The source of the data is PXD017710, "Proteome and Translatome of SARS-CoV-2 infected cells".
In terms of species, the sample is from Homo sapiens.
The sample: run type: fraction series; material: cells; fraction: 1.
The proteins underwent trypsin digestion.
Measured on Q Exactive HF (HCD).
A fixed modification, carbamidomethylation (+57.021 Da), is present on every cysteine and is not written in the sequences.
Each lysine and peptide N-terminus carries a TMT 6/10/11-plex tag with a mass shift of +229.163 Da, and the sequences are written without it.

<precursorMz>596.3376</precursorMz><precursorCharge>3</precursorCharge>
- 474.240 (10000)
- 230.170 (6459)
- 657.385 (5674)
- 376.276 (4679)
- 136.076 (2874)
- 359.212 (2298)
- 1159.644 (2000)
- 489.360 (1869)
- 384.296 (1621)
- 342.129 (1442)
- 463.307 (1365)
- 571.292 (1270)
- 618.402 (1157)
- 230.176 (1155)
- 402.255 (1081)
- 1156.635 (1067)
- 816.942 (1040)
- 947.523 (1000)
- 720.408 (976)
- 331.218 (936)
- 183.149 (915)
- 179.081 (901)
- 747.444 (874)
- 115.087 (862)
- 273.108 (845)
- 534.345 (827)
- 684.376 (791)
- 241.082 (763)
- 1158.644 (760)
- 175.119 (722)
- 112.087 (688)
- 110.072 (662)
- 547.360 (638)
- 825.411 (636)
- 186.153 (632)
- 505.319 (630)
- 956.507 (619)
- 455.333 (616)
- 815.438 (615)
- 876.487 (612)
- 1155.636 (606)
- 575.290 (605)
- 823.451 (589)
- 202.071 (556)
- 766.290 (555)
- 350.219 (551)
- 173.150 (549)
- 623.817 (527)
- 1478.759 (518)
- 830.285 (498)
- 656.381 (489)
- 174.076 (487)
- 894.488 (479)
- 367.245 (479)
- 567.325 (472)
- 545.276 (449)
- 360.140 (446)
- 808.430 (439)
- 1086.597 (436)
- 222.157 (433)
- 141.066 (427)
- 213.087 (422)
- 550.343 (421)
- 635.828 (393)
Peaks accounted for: 376.276 = y1 +K, 489.360 = y2 +L, 618.402 = y3 +E, 747.444 = y4 +E, 876.487 = y5 +E, 947.523 = y6 +A, 657.385 = y9^2 +PIR, 359.212 = b1 +E, 474.240 = b2 +D, 571.292 = b3 +P, 684.376 = b4 +I, 1086.597 = y7-NH3, 823.451 = b5-NH3, 894.488 = b6-NH3, 331.218 = a1, 656.381 = a4, 213.087 = DP internal, 367.245 = PIR internal, 567.325 = PIRAE internal, 112.087 = immonium R-NH3, 230.170 = tag ion
Best match: EDPIRAEEELK [confident]
Modifications: only the fixed ones; Molecular formula: C72[13C]8H133N17[15N]2O26; Theoretical neutral mass: 1785.9878 Da; Backbone bonds with an ion: 10 of 10; Neutral mass: 1785.991 Da